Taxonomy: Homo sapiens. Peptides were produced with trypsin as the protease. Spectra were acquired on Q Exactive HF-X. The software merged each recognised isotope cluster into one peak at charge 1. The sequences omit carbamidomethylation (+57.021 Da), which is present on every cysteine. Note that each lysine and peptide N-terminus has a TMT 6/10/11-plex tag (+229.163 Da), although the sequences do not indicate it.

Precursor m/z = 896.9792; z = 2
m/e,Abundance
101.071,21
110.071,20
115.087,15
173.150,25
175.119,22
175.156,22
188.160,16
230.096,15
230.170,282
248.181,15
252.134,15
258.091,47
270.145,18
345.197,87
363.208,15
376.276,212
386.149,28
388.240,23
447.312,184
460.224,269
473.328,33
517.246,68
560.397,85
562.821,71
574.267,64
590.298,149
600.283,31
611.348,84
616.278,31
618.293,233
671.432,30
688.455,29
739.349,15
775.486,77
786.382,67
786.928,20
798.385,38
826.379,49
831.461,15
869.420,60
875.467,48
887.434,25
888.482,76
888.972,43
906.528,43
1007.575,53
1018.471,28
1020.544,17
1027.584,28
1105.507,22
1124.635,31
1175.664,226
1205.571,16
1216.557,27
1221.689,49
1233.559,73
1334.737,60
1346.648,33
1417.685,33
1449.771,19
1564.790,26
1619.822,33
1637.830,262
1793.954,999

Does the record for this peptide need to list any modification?
Modifications to report: none.

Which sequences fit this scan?
DDGTPATMSQIAK
Confidence: very strong, 99%

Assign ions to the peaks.
376.276 -> y1; 447.312 -> y2; 560.397 -> y3; 688.455 -> y4; 775.486 -> y5; 906.528 -> y6; 1007.575 -> y7; 1175.664 -> y9; 345.197 -> b1; 460.224 -> b2; 517.246 -> b3; 618.293 -> b4; 786.382 -> b6; 887.434 -> b7; 1018.471 -> b8; 1105.507 -> b9; 1233.559 -> b10; 1346.648 -> b11; 1417.685 -> b12; 671.432 -> y4-NH3; 600.283 -> b4-H2O; 869.420 -> b7-H2O; 590.298 -> a4; 1205.571 -> a10; 252.134 -> TPA-H2O internal; 270.145 -> TPA internal; 616.278 -> PATMSQ internal; 101.071 -> imm Q; 230.170 -> intact tag

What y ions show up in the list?
y1, y2, y3, y4, y5, y6, y7 and y9.

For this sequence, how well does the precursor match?
A theoretical m/z of 896.9794 puts the error at -0.2 ppm.

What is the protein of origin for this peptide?
Cytochrome c1, heme protein, mitochondrial (CYC1, P08574), residues 256 to 268.